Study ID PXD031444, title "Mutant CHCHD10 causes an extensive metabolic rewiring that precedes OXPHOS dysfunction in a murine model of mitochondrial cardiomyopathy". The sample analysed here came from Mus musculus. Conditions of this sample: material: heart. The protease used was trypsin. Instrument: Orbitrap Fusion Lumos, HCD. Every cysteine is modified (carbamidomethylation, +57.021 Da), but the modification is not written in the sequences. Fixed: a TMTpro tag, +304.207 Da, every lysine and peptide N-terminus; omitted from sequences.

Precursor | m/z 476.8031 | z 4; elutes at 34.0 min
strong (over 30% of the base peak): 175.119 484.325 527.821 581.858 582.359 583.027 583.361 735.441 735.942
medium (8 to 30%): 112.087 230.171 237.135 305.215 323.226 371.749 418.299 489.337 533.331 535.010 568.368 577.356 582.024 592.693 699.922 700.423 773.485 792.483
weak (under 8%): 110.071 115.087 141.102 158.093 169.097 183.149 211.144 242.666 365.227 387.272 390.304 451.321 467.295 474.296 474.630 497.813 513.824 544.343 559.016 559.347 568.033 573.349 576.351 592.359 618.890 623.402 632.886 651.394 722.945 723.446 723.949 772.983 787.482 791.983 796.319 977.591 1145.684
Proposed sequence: IAPRPASGPIRPIVR (firm, 99%)
Mods: only the fixed ones
Formula: C80[13C]7H151N25[15N]2O20
Theoretical neutral mass: 1903.1804 Da
Mass error: +1.5 ppm
Cleavages seen: 12 of 14
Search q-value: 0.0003
Precursor neutral mass: 1903.183 Da
Interpreted peaks: y11 2+ isotope at 582.359, y11 2+ at 581.858, b8 2+ at 527.821, y1 at 175.119, y14-NH3 2+ isotope at 735.942, y4 at 484.325, y14-NH3 2+ at 735.441, y13-NH3 2+ isotope at 700.423, y13-NH3 2+ at 699.922, b1 at 418.299, b2 at 489.337, b4 2+ at 371.749, intact tag at 305.215, Imm-R-NH3 at 112.087, y10 2+ at 533.331, y5-NH3 at 623.402, b13 3+ at 544.343, internal PI-CO at 183.149, b10 2+ at 632.886, b11 3+ isotope at 474.630, b11 3+ at 474.296, y9 2+ at 497.813, y11-NH3 2+ at 573.349, a1 at 390.304, y1-NH3 at 158.093, y12-NH3 2+ at 651.394, y9-NH3 at 977.591, internal PI at 211.144, y11-NH3 at 1145.684, y4 2+ at 242.666, y3 at 387.272, internal AP-CO at 141.102, y4-NH3 at 467.295, b9 2+ at 576.351, internal AP at 169.097